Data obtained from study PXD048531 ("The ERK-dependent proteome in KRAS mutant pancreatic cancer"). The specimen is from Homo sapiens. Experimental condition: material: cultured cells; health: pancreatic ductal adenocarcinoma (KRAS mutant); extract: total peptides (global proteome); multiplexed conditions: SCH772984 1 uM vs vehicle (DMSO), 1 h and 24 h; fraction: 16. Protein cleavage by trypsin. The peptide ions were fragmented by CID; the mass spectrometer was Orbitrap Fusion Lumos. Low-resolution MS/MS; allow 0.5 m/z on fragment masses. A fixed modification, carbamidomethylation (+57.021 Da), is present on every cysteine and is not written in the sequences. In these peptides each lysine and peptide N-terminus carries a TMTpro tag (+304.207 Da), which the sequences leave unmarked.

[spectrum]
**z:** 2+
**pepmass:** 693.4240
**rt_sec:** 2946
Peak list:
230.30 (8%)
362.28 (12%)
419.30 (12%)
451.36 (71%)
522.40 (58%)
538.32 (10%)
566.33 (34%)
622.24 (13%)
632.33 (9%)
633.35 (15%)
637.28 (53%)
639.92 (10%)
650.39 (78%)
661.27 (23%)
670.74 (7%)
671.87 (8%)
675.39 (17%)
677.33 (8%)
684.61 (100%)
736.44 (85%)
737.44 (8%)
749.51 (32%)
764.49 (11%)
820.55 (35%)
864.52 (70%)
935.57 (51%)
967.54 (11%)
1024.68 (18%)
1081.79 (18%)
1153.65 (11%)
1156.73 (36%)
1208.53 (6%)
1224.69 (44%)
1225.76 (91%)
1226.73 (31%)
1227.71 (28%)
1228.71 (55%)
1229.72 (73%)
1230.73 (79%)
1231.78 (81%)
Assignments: y(1) +K 451.36 | y(2) +A 522.40 | y(3) +Q 650.39 | y(4) +V 749.51 | y(5) +A 820.55 | y(6) +F 967.54 | y(7) +G 1024.68 | b(1) +G 362.28 | b(2) +G 419.30 | b(3) +F 566.33 | b(4) +A 637.28 | b(5) +V 736.44 | b(6) +Q 864.52 | b(7) +A 935.57 | y(3)-NH3 633.35 | a(3) 538.32 | precursor-H2O++ 684.61 | b(5) M+1 737.44
Candidate: GGFAVQAK (near certain, 99%)
Formula: C51[13C]14H106N12[15N]4O16 | Calculated monoisotopic mass: 1384.8324 Da | Error: +0.8 ppm | Explained intensity: 53% | Bonds covered: 7 of 7 | Organism: Homo sapiens | Measured neutral mass: 1384.833 Da